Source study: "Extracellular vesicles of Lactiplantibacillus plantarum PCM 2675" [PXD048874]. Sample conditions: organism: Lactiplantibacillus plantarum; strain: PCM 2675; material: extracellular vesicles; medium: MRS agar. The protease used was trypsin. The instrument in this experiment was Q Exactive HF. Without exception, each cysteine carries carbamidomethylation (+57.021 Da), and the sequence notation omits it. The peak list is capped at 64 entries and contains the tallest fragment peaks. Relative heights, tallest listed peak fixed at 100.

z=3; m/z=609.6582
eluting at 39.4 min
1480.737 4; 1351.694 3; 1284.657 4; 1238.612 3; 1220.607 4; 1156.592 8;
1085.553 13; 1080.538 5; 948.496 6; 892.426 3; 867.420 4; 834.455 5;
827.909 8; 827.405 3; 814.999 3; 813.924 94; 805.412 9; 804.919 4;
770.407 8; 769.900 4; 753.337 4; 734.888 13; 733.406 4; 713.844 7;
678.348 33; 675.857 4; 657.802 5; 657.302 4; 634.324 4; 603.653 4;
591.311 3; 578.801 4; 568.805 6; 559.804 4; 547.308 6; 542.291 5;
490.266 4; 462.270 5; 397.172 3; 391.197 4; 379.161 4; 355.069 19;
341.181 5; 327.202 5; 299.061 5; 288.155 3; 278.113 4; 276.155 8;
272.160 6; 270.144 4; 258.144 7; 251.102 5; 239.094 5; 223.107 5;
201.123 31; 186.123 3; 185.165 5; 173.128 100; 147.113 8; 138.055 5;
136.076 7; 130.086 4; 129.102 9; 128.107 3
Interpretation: TVSAIAQAHNTSVSAIEK 0.99
Calculated monoisotopic mass: 1825.9534 Da; Matched intensity: 69%; Bonds covered: 13 of 17; Termini: one end was not made by the enzyme; Residues whose order the peaks leave open: T1-V2, S12-V13, S14-I16
Peak assignments: 129.102 y1-H2O, 130.086 y1-NH3, 147.113 y1, 173.128 a2, 201.123 b2, 258.144 y2-H2O, 270.144 b3-H2O, 272.160 int(SAI), 276.155 y2, 288.155 b3, 341.181 b4-H2O, 547.308 y5, 578.801 y11^2+, 603.653 precursor-H2O^3+, 678.348 y13^2+, 733.406 y7, 734.888 y14^2+, 770.407 y15^2+, 804.919 y16-H2O^2+, 805.412 y16-NH3^2+, 813.924 y16^2+, 834.455 y8, 948.496 y9, 1085.553 y10, 1156.592 y11, 1284.657 y12